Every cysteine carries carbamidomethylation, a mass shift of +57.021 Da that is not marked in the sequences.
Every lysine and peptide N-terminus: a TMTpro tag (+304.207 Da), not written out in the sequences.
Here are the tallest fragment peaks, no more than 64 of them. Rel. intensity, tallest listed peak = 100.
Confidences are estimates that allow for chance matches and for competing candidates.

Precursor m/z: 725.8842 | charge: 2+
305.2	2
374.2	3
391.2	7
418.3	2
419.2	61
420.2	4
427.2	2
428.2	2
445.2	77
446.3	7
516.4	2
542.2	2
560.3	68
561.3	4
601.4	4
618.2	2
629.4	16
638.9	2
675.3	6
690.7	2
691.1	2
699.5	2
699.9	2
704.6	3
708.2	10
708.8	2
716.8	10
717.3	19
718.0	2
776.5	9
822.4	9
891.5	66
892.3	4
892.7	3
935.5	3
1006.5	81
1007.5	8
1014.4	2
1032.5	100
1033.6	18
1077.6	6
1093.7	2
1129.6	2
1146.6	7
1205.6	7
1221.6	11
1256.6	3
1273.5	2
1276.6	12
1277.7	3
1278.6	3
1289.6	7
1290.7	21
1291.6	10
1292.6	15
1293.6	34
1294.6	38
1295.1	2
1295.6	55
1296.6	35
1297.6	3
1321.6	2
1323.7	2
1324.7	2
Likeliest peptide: NPLFDDAQAR
Estimated confidence: firm, 99%
Mods: only the fixed ones; Error: +0.1 ppm; Share of listed intensity explained: 66%; Cleavages seen: 9 of 9; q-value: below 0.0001; Neutral mass: 1449.754 Da; Order not fixed by the main ion series: none
Identified fragments: y3+ (374.2); y4+ (445.2); y5+ (560.3); y6+ (675.3); y7+ (822.4); y8+ (935.5); y9+ (1032.5); b1+ (419.2); b2+ (516.4); b3+ (629.4); b4+ (776.5); b5+ (891.5); b6+ (1006.5); b7+ (1077.6); b8+ (1205.6); b9+ (1276.6); y4-H2O+ (427.2); y4-NH3+ (428.2); a1+ (391.2); a3+ (601.4); prec-H2O++ (716.8); b1+ iso1 (420.2); y4+ iso1 (446.3); y5+ iso1 (561.3); b5+ iso1 (892.3); b6+ iso1 (1007.5); y9+ iso1 (1033.6); b9+ iso1 (1277.7)

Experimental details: The sample was obtained from Streptomyces formicae. Recorded for this sample: material: whole-cell biomass; medium: SFM agar; time: 5 days growth. Peptides were produced with trypsin as the protease. Tandem mass spectra were obtained on Orbitrap Eclipse by means of CID fragmentation. Low-resolution MS/MS; allow 0.5 m/z on fragment masses.